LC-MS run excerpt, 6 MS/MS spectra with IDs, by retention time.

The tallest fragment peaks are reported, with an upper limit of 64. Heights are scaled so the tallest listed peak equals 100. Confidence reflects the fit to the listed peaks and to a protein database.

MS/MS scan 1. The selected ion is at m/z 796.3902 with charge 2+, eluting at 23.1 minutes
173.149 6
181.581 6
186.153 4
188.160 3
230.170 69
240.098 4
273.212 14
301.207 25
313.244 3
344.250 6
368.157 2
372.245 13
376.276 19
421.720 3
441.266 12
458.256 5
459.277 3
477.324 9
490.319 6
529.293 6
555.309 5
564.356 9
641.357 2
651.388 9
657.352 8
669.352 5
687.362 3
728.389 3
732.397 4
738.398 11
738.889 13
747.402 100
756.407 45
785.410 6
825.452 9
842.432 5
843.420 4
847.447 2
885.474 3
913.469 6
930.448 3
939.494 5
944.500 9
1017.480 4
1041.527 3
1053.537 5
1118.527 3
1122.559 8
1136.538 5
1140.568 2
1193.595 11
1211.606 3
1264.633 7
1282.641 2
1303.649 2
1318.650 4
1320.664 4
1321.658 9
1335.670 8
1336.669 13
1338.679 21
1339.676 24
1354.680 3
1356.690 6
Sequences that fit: {"[TMT6plex]-AAS[Phospho]NNSSSSTK[TMT6plex]": 0.99}
Calculated mass: 1590.7656 Da | Mass error: +0.1 ppm | Measured neutral mass: 1590.766 Da
Interpreted peaks:
173.149 6 ?
181.581 6 ?
186.153 4 ?
188.160 3 ?
230.170 69 tag ion
240.098 4 ?
273.212 14 a1
301.207 25 b1
313.244 3 ?
344.250 6 a2
368.157 2 ?
372.245 13 b2
376.276 19 y1
421.720 3 ?
441.266 12 b3-H3PO4
458.256 5 ?
459.277 3 ?
477.324 9 y2
490.319 6 ?
529.293 6 ?
555.309 5 b4-H3PO4
564.356 9 y3
641.357 2 ?
651.388 9 y4
657.352 8 ?
669.352 5 b5-H3PO4
687.362 3 ?
728.389 3 ?
732.397 4 ?
738.398 11 ?
738.889 13 ?
747.402 100 precursor-H3PO4²⁺
756.407 45 ?
785.410 6 ?
825.452 9 y6
842.432 5 ?
843.420 4 b7-H3PO4
847.447 2 ?
885.474 3 ?
913.469 6 ?
930.448 3 b8-H3PO4
939.494 5 y7
944.500 9 ?
1017.480 4 b9-H3PO4
1041.527 3 ?
1053.537 5 y8
1118.527 3 b10-H3PO4
1122.559 8 y9-H3PO4
1136.538 5 ?
1140.568 2 ?
1193.595 11 y10-H3PO4
1211.606 3 ?
1264.633 7 ?
1282.641 2 ?
1303.649 2 ?
1318.650 4 ?
1320.664 4 ?
1321.658 9 ?
1335.670 8 ?
1336.669 13 ?
1338.679 21 ?
1339.676 24 ?
1354.680 3 ?
1356.690 6 ?

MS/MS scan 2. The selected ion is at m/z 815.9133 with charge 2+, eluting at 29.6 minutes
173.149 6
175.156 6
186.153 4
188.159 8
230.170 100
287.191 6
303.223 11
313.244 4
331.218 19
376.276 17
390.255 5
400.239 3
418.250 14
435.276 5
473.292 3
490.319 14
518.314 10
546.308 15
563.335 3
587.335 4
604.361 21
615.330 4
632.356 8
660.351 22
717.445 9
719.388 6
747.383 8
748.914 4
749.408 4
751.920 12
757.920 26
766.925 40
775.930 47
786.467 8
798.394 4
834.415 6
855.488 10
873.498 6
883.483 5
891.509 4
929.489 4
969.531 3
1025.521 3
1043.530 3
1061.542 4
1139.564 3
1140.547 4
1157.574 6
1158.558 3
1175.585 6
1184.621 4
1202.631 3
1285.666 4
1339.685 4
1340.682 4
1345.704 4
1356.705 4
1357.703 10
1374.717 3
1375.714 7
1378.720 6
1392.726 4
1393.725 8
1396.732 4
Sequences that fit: {"[TMT6plex]-TSQNSS[Phospho]INNK[TMT6plex]": 0.99}
Calculated mass: 1629.8129 Da | Mass error: -0.5 ppm | Measured neutral mass: 1629.812 Da
Interpreted peaks:
173.149 6 ?
175.156 6 ?
186.153 4 ?
188.159 8 ?
230.170 100 tag ion
287.191 6 ?
303.223 11 a1
313.244 4 ?
331.218 19 b1
376.276 17 y1
390.255 5 a2
400.239 3 b2-H2O
418.250 14 b2
435.276 5 ?
473.292 3 y2-NH3
490.319 14 y2
518.314 10 a3
546.308 15 b3
563.335 3 ?
587.335 4 y3-NH3
604.361 21 y3
615.330 4 ?
632.356 8 a4
660.351 22 b4
717.445 9 y4
719.388 6 a5
747.383 8 b5
748.914 4 ?
749.408 4 ?
751.920 12 ?
757.920 26 ?
766.925 40 precursor-H3PO4²⁺
775.930 47 ?
786.467 8 y5-H3PO4
798.394 4 ?
834.415 6 ?
855.488 10 ?
873.498 6 y6-H3PO4
883.483 5 ?
891.509 4 ?
929.489 4 b7-H3PO4
969.531 3 ?
1025.521 3 ?
1043.530 3 b8-H3PO4
1061.542 4 ?
1139.564 3 ?
1140.547 4 ?
1157.574 6 b9-H3PO4
1158.558 3 ?
1175.585 6 ?
1184.621 4 ?
1202.631 3 y9-H3PO4
1285.666 4 ?
1339.685 4 ?
1340.682 4 ?
1345.704 4 ?
1356.705 4 ?
1357.703 10 ?
1374.717 3 ?
1375.714 7 ?
1378.720 6 ?
1392.726 4 ?
1393.725 8 ?
1396.732 4 ?

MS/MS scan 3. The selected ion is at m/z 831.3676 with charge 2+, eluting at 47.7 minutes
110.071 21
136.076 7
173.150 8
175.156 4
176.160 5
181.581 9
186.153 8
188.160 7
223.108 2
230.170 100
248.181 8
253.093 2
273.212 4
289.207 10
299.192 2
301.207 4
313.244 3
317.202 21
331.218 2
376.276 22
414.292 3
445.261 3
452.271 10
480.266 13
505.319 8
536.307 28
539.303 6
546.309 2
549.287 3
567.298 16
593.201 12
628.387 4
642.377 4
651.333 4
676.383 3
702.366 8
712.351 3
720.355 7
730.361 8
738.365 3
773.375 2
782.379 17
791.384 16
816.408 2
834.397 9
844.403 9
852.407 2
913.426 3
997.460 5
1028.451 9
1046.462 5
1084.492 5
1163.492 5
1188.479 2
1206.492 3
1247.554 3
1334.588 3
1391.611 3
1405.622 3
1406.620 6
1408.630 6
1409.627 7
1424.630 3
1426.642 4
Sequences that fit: {"[TMT6plex]-SYSYNS[Phospho]DC[Carbamidomethyl]K[TMT6plex]": 0.99}
Calculated mass: 1660.7210 Da | Mass error: -0.2 ppm | Measured neutral mass: 1660.721 Da
Interpreted peaks:
110.071 21 ?
136.076 7 imm. Y
173.150 8 ?
175.156 4 ?
176.160 5 ?
181.581 9 ?
186.153 8 ?
188.160 7 ?
223.108 2 ?
230.170 100 tag ion
248.181 8 ?
253.093 2 ?
273.212 4 ?
289.207 10 a1
299.192 2 ?
301.207 4 ?
313.244 3 ?
317.202 21 b1
331.218 2 ?
376.276 22 y1
414.292 3 ?
445.261 3 ?
452.271 10 a2
480.266 13 b2
505.319 8 ?
536.307 28 y2
539.303 6 a3
546.309 2 ?
549.287 3 b3-H2O
567.298 16 b3
593.201 12 ?
628.387 4 ?
642.377 4 ?
651.333 4 y3
676.383 3 ?
702.366 8 a4
712.351 3 b4-H2O
720.355 7 y4-H3PO4
730.361 8 b4
738.365 3 ?
773.375 2 ?
782.379 17 precursor-H3PO4²⁺
791.384 16 ?
816.408 2 a5
834.397 9 y5-H3PO4
844.403 9 b5
852.407 2 ?
913.426 3 b6-H3PO4
997.460 5 y6-H3PO4
1028.451 9 b7-H3PO4
1046.462 5 ?
1084.492 5 y7-H3PO4
1163.492 5 ?
1188.479 2 b8-H3PO4
1206.492 3 ?
1247.554 3 y8-H3PO4
1334.588 3 ?
1391.611 3 ?
1405.622 3 ?
1406.620 6 ?
1408.630 6 ?
1409.627 7 ?
1424.630 3 ?
1426.642 4 ?

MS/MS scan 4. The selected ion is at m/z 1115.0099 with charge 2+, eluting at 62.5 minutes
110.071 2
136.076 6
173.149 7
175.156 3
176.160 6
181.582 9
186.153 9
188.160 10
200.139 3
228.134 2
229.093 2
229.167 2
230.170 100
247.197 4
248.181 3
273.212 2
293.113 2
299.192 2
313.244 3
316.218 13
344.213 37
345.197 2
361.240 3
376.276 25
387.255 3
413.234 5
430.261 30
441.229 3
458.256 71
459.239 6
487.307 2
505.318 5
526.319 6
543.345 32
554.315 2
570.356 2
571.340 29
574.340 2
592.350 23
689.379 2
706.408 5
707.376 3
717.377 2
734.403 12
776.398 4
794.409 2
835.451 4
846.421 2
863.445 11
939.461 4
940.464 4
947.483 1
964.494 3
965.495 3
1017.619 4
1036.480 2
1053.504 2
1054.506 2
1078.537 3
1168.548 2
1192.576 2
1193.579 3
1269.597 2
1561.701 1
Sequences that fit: {"[TMT6plex]-NNIYETNNYS[Phospho]DSEK[TMT6plex]": 0.98}
Calculated mass: 2228.0040 Da | Mass error: +0.6 ppm | Measured neutral mass: 2228.005 Da
Interpreted peaks:
110.071 2 ?
136.076 6 imm. Y
173.149 7 ?
175.156 3 ?
176.160 6 ?
181.582 9 ?
186.153 9 ?
188.160 10 ?
200.139 3 internal NI-CO
228.134 2 internal NI
229.093 2 internal NN
229.167 2 ?
230.170 100 tag ion
247.197 4 ?
248.181 3 ?
273.212 2 ?
293.113 2 internal YE
299.192 2 ?
313.244 3 ?
316.218 13 a1
344.213 37 b1
345.197 2 ?
361.240 3 ?
376.276 25 y1
387.255 3 ?
413.234 5 ?
430.261 30 a2
441.229 3 b2-NH3
458.256 71 b2
459.239 6 ?
487.307 2 y2-H2O
505.318 5 y2
526.319 6 ?
543.345 32 a3
554.315 2 b3-NH3
570.356 2 ?
571.340 29 b3
574.340 2 y3-H2O
592.350 23 y3
689.379 2 ?
706.408 5 a4
707.376 3 y4
717.377 2 b4-NH3
734.403 12 b4
776.398 4 y5-H3PO4
794.409 2 ?
835.451 4 a5
846.421 2 b5-NH3
863.445 11 b5
939.461 4 y6-H3PO4
940.464 4 y6-H3PO4 iso1
947.483 1 ?
964.494 3 b6
965.495 3 b6 iso1
1017.619 4 ?
1036.480 2 ?
1053.504 2 y7-H3PO4
1054.506 2 y7-H3PO4 iso1
1078.537 3 b7
1168.548 2 ?
1192.576 2 b8
1193.579 3 ?
1269.597 2 ?
1561.701 1 ?

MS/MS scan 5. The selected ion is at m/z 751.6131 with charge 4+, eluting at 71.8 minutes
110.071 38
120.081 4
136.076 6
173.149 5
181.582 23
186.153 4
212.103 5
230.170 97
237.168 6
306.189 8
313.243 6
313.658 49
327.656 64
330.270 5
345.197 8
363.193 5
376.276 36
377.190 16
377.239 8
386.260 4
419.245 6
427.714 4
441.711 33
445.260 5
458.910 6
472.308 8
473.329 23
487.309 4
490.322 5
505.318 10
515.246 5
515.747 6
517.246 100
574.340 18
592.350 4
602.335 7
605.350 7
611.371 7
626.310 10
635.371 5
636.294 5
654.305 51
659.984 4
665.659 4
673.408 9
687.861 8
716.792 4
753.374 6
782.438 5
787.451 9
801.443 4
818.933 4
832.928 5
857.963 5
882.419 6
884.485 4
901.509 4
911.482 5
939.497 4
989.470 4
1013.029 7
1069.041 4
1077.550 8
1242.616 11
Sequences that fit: {"[TMT6plex]-DGDHVEFYNK[TMT6plex]PNEDNVS[Phospho]EK[TMT6plex]": 0.98}
Calculated mass: 3002.4267 Da | Mass error: -1.1 ppm | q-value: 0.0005 | Measured neutral mass: 3002.423 Da
Interpreted peaks:
110.071 38 imm. H
120.081 4 imm. F
136.076 6 imm. Y
173.149 5 ?
181.582 23 ?
186.153 4 ?
212.103 5 internal PN
230.170 97 tag ion
237.168 6 ?
306.189 8 ?
313.243 6 ?
313.658 49 ?
327.656 64 b4²⁺
330.270 5 ?
345.197 8 b1
363.193 5 ?
376.276 36 y1
377.190 16 b5²⁺
377.239 8 ?
386.260 4 ?
419.245 6 ?
427.714 4 ?
441.711 33 b6²⁺
445.260 5 ?
458.910 6 ?
472.308 8 internal NK[TMT6plex]
473.329 23 ?
487.309 4 y2-H2O
490.322 5 ?
505.318 10 y2
515.246 5 b7²⁺
515.747 6 b7²⁺ iso1
517.246 100 b3
574.340 18 y3-H3PO4
592.350 4 ?
602.335 7 ?
605.350 7 ?
611.371 7 ?
626.310 10 a4
635.371 5 internal YNK[TMT6plex]
636.294 5 b4-H2O
654.305 51 b4
659.984 4 ?
665.659 4 ?
673.408 9 y4-H3PO4
687.861 8 ?
716.792 4 ?
753.374 6 b5
782.438 5 internal FYNK[TMT6plex]
787.451 9 y5-H3PO4
801.443 4 ?
818.933 4 ?
832.928 5 ?
857.963 5 ?
882.419 6 b6
884.485 4 ?
901.509 4 ?
911.482 5 ?
939.497 4 ?
989.470 4 ?
1013.029 7 ?
1069.041 4 ?
1077.550 8 ?
1242.616 11 y9-H3PO4

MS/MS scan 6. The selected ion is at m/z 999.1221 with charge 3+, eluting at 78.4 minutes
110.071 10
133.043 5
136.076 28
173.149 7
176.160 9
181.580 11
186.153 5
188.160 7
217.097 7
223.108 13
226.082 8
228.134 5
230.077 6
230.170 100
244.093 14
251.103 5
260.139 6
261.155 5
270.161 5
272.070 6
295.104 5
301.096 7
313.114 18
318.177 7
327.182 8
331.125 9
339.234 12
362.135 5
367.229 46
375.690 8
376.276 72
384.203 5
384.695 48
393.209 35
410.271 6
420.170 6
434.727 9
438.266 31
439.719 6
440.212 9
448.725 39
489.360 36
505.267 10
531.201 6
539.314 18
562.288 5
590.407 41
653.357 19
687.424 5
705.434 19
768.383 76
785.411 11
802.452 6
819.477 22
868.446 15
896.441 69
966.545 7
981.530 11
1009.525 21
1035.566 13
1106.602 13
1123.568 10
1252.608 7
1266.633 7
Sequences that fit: {"[TMT6plex]-HATNDQINESYEC[Carbamidomethyl]AS[Phospho]FNDTLK[TMT6plex]": 0.99}
Calculated mass: 2994.3472 Da | Mass error: -0.9 ppm | Measured neutral mass: 2994.344 Da
Interpreted peaks:
110.071 10 imm. H
133.043 5 imm. C(cam)
136.076 28 imm. Y
173.149 7 ?
176.160 9 ?
181.580 11 ?
186.153 5 ?
188.160 7 ?
217.097 7 ?
223.108 13 internal SY-CO
226.082 8 ?
228.134 5 internal IN
230.077 6 internal ND
230.170 100 tag ion
244.093 14 internal DQ
251.103 5 internal SY
260.139 6 ?
261.155 5 b3-H2O²⁺
270.161 5 b3²⁺
272.070 6 ?
295.104 5 ?
301.096 7 ?
313.114 18 internal TND-H2O
318.177 7 b4-H2O²⁺
327.182 8 b4²⁺
331.125 9 internal TND
339.234 12 a1
362.135 5 ?
367.229 46 b1
375.690 8 b5-H2O²⁺
376.276 72 y1
384.203 5 ?
384.695 48 b5²⁺
393.209 35 ?
410.271 6 a2
420.170 6 ?
434.727 9 ?
438.266 31 b2
439.719 6 b6-H2O²⁺
440.212 9 b6-NH3²⁺
448.725 39 b6²⁺
489.360 36 y2
505.267 10 b7²⁺
531.201 6 ?
539.314 18 b3
562.288 5 b8²⁺
590.407 41 y3
653.357 19 b4
687.424 5 y4-H2O
705.434 19 y4
768.383 76 b5
785.411 11 ?
802.452 6 y5-NH3
819.477 22 y5
868.446 15 a6
896.441 69 b6
966.545 7 y6
981.530 11 a7
1009.525 21 b7
1035.566 13 y7-H3PO4
1106.602 13 y8-H3PO4
1123.568 10 b8
1252.608 7 b9
1266.633 7 y9-H3PO4

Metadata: The specimen is from Plasmodium falciparum 3D7. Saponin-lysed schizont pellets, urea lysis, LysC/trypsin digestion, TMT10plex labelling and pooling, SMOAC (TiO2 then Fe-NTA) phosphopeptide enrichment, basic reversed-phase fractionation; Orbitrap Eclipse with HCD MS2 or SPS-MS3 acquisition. The digesting enzyme was trypsin. MS/MS on Orbitrap Eclipse, fragmentation by HCD.